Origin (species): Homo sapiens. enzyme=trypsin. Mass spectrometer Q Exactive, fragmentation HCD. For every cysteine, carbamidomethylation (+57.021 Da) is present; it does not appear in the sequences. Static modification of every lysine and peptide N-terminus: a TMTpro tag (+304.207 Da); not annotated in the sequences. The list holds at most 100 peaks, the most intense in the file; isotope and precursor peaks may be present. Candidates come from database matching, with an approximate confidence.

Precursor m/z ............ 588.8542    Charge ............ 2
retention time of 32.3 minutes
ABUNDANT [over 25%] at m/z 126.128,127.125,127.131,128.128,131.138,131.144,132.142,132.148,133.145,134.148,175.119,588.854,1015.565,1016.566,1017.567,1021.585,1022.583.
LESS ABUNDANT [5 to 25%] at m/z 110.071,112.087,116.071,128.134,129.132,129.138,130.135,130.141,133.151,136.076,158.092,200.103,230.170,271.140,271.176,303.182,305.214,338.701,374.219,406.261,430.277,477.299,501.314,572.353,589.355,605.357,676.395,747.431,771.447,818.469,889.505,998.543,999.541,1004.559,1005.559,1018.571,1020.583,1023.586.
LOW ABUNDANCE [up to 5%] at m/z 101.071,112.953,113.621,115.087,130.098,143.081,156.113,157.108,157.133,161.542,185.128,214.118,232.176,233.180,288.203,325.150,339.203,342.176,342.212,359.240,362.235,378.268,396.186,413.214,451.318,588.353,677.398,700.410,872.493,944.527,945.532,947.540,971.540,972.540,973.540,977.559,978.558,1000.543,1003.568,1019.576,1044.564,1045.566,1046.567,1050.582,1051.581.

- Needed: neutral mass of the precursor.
  1175.694 Da, from (m/z − 1.00728) × 2.

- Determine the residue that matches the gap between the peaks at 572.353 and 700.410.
  Delta = 128.057; match: glutamine (Q) (residue mass 128.059).

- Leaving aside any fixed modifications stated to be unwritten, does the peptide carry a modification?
  None.

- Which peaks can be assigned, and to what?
  y1 175.12
y2 288.20
y3 359.24
y4 430.28
y5 501.31
y6 572.35
y7 700.41
y8 771.45
b1 406.26
b2 477.30
b3 605.36
b4 676.40
b5 747.43
b6 818.47
b7 889.51
y1-H2O 157.11
y1-NH3 158.09
y2-NH3 271.18
y3-NH3 342.21
a1 378.27
parent 2+ 588.85
internal-AAA 214.12
internal-AQA 271.14
internal-AQAA 342.18
Imm-Q 101.07
Imm-R-NH3 112.09
intact tag 305.21
reporter 126.13
reporter 127.13
reporter 127.13
reporter 128.13
reporter 128.13
reporter 129.13
reporter 129.14
reporter 130.14
reporter 130.14
reporter 131.14
reporter 131.14
reporter 132.14
reporter 132.15
reporter 133.15
reporter 133.15
reporter 134.15
parent 2+ isotope 589.36
b4 isotope 677.40

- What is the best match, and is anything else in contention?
  TAQAAAALR 0.99

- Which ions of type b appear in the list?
  b1, b2, b3, b4, b5, b6 and b7.

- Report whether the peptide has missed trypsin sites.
  The peptide contains none.